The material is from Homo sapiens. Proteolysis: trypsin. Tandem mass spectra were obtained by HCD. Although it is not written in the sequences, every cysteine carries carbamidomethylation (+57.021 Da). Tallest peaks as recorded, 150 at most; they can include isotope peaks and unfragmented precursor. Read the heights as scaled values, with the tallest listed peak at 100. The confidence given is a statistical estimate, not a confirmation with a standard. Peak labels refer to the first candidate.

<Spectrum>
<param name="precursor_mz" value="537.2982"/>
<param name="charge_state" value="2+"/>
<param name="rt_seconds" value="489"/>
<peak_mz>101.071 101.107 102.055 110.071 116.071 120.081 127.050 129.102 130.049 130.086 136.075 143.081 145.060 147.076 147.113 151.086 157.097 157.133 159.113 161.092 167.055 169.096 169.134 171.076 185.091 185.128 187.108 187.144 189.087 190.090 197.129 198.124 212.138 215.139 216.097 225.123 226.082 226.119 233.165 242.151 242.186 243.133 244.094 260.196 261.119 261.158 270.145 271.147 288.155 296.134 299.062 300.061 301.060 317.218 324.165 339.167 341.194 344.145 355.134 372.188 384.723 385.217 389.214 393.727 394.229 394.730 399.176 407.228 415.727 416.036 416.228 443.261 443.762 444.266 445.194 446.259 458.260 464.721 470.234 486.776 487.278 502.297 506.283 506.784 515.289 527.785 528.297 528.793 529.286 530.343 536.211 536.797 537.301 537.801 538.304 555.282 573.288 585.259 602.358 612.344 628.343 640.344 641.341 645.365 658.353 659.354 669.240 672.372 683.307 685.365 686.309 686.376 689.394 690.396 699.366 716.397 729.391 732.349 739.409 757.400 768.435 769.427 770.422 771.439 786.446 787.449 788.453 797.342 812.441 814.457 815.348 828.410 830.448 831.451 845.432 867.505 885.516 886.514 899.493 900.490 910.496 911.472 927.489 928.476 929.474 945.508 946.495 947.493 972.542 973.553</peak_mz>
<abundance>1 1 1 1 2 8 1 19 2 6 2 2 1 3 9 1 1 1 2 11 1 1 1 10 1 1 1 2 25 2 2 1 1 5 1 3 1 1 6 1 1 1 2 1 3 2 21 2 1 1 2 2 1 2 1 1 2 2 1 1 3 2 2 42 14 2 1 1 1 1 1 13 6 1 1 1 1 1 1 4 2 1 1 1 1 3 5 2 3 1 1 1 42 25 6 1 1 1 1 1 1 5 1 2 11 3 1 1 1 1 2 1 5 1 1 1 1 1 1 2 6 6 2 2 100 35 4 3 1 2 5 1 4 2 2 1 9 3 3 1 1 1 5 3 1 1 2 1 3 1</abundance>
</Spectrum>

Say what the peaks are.
147.113 [y1]; 260.196 [y2]; 317.218 [y3]; 446.259 [y4]; 602.358 [y5]; 689.394 [y6]; 786.446 [y7]; 393.727 [y7 2+]; 885.516 [y8]; 443.261 [y8 2+]; 972.542 [y9]; 486.776 [y9 2+]; 189.087 [b2]; 288.155 [b3]; 628.343 [b6]; 927.489 [b9]; 129.102 [y1-H2O]; 130.086 [y1-NH3]; 242.186 [y2-H2O]; 672.372 [y6-NH3]; 768.435 [y7-H2O]; 769.427 [y7-NH3]; 384.723 [y7-H2O 2+]; 385.217 [y7-NH3 2+]; 867.505 [y8-H2O]; 171.076 [b2-H2O]; 270.145 [b3-H2O]; 161.092 [a2]; 899.493 [a9]; 528.297 [parent-H2O 2+]; 537.301 [parent 2+]; 157.097 [internal-PS-CO]; 159.113 [internal-SV-CO]; 169.096 [internal-SV-H2O]; 169.134 [internal-VP-CO]; 185.091 [internal-PS]; 187.108 [internal-SV]; 197.129 [internal-VP]; 341.194 [internal-PSR]; 470.234 [internal-PSRE]; 640.344 [internal-PSREGL]; 101.107 [K immonium]; 102.055 [E immonium]; 190.090 [b2 isotope]; 271.147 [b3-H2O isotope]; 394.229 [y7 2+ isotope]; 394.730 [y7 2+ 2nd isotope]; 443.762 [y8 2+ isotope]; 444.266 [y8 2+ 2nd isotope]; 487.278 [y9 2+ isotope]; 537.801 [parent 2+ isotope]; 538.304 [parent 2+ 2nd isotope]; 641.341 [internal-PSREGL isotope]; 690.396 [y6 isotope]; 787.449 [y7 isotope]; 788.453 [y7 2nd isotope]; 886.514 [y8 isotope]; 900.490 [a9 isotope]; 973.553 [y9 isotope]

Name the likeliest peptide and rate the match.
- TSVPSREGLK (secure, 99%)